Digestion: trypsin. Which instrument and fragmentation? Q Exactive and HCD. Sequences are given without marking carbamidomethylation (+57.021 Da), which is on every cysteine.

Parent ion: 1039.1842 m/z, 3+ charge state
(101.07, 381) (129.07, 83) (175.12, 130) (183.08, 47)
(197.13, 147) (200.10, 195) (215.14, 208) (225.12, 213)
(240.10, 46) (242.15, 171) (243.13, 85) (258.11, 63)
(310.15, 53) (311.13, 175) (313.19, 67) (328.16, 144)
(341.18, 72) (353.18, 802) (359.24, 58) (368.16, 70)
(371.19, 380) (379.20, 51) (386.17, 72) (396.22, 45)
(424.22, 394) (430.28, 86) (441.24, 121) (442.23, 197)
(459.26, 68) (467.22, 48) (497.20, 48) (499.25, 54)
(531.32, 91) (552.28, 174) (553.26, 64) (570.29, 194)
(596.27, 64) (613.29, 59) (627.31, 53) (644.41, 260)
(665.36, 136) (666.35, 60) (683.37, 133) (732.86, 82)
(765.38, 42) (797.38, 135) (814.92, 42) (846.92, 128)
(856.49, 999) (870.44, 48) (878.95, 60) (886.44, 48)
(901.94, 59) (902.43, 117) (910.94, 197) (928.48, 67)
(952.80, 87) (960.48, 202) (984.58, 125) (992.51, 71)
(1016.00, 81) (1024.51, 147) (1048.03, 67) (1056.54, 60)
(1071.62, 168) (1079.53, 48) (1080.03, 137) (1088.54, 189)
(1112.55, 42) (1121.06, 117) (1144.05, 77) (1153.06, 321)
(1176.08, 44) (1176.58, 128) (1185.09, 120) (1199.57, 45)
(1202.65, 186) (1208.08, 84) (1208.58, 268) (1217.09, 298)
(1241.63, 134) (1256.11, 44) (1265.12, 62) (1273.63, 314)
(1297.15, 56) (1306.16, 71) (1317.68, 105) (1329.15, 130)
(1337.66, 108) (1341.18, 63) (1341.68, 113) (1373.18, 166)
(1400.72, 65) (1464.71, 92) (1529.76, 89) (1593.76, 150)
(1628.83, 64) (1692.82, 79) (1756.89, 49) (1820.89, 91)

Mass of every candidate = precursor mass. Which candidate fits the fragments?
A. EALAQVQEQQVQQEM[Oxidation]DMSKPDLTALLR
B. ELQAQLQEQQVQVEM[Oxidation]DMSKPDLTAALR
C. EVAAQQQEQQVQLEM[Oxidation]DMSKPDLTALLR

B
Matched b and y ions stand at 1 for A, 31 for B and 5 for C.

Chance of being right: 0.99
Peak annotations: 101.07: imm. Q, 175.12: y1, 200.10: internal QA, 215.14: a2, 225.12: b2-H2O, 240.10: internal QE-H2O, 242.15: internal LQ, 243.13: b2, 258.11: internal QE, 313.19: internal LQA, 328.16: internal QAQ, 341.18: internal KPD, 353.18: b3-H2O, 359.24: y3, 368.16: internal QEQ-H2O, 371.19: b3, 386.17: internal QEQ, 424.22: b4-H2O, 430.28: y4, 441.24: internal LQAQ, 442.23: b4, 499.25: internal QLQE, 531.32: y5, 552.28: b5-H2O, 553.26: b5-NH3, 570.29: b5, 644.41: y6, 665.36: b6-H2O, 666.35: b6-NH3, 683.37: b6, 732.86: y13^2, 765.38: y14-CH4SO^2, 797.38: y14^2, 814.92: y15-CH4SO^2, 846.92: y15^2, 856.49: y8, 878.95: y16-CH4SO^2, 901.94: y16-H2O^2, 902.43: y16-NH3^2, 910.94: y16^2, 928.48: y17-CH4SO^2, 960.48: y17^2, 984.58: y9, 992.51: y18-CH4SO^2, 1016.00: y18-NH3^2, 1024.51: y18^2, 1056.54: y19-CH4SO^2, 1071.62: y10, 1079.53: y19-H2O^2, 1080.03: y19-NH3^2, 1088.54: y19^2, 1121.06: y20-CH4SO^2, 1144.05: y20-H2O^2, 1153.06: y20^2, 1185.09: y21-CH4SO^2, 1202.65: y11, 1208.08: y21-H2O^2, 1208.58: y21-NH3^2, 1217.09: y21^2, 1241.63: y22-CH4SO^2, 1265.12: y22-NH3^2, 1273.63: y22^2, 1317.68: y12, 1329.15: y23-NH3^2, 1337.66: y23^2, 1341.18: y24-CH4SO^2, 1341.68: y24-CH4SO^2 isotope, 1373.18: y24^2, 1400.72: y13-CH4SO, 1464.71: y13, 1529.76: y14-CH4SO, 1593.76: y14, 1628.83: y15-CH4SO, 1692.82: y15, 1756.89: y16-CH4SO, 1820.89: y16